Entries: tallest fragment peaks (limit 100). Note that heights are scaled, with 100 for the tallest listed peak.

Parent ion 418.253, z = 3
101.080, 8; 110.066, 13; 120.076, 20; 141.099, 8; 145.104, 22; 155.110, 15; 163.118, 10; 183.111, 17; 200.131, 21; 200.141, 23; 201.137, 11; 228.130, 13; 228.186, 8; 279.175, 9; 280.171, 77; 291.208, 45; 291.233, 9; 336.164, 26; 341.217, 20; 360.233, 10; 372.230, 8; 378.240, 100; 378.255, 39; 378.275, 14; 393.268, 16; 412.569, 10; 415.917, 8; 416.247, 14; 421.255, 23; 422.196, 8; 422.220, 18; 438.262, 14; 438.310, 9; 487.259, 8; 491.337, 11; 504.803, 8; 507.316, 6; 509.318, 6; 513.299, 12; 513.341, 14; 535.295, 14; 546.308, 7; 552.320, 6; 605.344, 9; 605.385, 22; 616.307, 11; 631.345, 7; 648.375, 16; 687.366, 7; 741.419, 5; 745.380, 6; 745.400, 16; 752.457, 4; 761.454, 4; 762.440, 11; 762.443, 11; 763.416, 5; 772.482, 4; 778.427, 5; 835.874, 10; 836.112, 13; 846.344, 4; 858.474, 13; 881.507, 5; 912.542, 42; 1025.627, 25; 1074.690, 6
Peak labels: 291.208 = y1, 360.233 = y2-H2O, 372.230 = b2, 378.240 = y2, 412.569 = prec-NH3³⁺, 491.337 = y3, 605.385 = y4, 631.345 = b4-NH3, 648.375 = b4, 745.400 = b5-NH3, 762.440 = b5, 858.474 = b6-NH3, 881.507 = y6
Candidate peptides:
* [+144.1021]-NILYNISK[+144.1021] (90%)
Chemical formula: C52[13C]6H97N13[15N]2O15; Matched intensity: 27%; Backbone bonds with an ion: 5 of 7; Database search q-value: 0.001; Order taken from the database: N1-I2, L3-Y4

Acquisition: Sample: Arabidopsis thaliana. Conditions of this sample: material: root; fraction: SCX fraction 48. Digested with trypsin. Data were collected on TripleTOF 5600.